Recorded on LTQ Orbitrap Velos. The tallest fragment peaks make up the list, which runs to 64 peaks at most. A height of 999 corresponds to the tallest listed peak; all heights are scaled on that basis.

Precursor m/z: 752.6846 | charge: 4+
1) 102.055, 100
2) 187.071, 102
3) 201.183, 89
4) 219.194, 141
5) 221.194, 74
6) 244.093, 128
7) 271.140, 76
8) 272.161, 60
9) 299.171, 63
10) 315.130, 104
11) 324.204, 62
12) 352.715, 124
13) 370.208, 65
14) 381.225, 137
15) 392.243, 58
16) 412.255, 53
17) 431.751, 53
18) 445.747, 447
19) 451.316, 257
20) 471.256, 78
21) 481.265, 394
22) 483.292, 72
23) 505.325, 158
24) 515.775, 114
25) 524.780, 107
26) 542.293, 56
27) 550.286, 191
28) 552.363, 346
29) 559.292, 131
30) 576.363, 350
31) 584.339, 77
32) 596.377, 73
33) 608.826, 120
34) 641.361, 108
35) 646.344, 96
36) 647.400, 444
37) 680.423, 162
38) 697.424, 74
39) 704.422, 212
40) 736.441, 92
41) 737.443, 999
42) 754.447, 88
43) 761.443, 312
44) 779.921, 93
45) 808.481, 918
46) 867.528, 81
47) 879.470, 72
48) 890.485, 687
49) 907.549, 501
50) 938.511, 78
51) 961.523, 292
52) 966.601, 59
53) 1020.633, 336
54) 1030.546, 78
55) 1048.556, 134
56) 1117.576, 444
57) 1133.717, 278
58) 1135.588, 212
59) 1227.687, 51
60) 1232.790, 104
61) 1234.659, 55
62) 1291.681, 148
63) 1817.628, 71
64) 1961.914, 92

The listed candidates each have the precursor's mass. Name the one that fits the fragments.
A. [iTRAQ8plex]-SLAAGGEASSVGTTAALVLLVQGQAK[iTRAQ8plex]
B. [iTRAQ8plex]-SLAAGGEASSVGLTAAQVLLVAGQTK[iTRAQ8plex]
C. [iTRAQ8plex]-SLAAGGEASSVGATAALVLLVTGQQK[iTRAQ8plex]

Answer B: [iTRAQ8plex]-SLAAGGEASSVGLTAAQVLLVAGQTK[iTRAQ8plex]. Compare the matched b and y ions: 14 for A, 21 for B and 14 for C.

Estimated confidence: 0.99
Peak assignments: 102.06 imm E, 187.07 int GE, 244.09 int GGE, 271.14 int AAQ, 272.16 int GLT, 299.17 int AQV, 315.13 int AGGE, 370.21 int AAQV, 392.24 b1, 412.26 int AQVL, 451.32 y1, 505.33 b2, 552.36 y2, 576.36 b3, 647.40 b4, 680.42 y3, 704.42 b5, 737.44 y4, 761.44 b6, 808.48 y5, 890.49 b7, 907.55 y6, 961.52 b8, 1020.63 y7, 1030.55 b9-H2O, 1048.56 b9, 1117.58 b10-H2O, 1133.72 y8, 1135.59 b10, 1232.79 y9, 1234.66 b11, 1291.68 b12